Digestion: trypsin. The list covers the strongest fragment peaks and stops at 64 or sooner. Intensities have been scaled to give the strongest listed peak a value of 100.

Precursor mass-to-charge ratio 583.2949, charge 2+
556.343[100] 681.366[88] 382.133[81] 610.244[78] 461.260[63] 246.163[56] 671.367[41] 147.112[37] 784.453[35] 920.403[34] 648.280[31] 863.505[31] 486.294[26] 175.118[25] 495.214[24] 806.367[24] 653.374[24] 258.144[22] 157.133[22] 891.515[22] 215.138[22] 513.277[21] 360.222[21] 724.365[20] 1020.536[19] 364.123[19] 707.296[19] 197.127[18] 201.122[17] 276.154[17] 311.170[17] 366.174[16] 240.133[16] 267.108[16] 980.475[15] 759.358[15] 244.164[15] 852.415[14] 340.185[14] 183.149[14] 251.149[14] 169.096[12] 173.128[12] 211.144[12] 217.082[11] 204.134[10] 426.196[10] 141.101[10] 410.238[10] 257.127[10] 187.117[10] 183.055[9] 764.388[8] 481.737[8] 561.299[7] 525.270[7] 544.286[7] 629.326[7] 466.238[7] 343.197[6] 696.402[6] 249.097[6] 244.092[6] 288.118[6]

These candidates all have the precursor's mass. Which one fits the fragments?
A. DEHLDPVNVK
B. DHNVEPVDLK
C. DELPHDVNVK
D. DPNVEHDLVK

A

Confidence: 99%
Explained peaks: 147.112 (y(1)); 197.127 (internal-PV); 217.082 (a(2)); 249.097 (internal-EH-18); 251.149 (internal-HL); 267.108 (internal-EH); 311.170 (internal-PVN); 343.197 (y(3)-17); 360.222 (y(3)); 364.123 (b(3)-18); 366.174 (internal-HLD); 382.133 (b(3)); 410.238 (internal-PVNV); 426.196 (internal-DPVN); 461.260 (y(8)^2+); 495.214 (b(4)); 556.343 (y(5)); 610.244 (b(5)); 671.367 (y(6)); 707.296 (b(6)); 784.453 (y(7)); 806.367 (b(7)); 920.403 (b(8))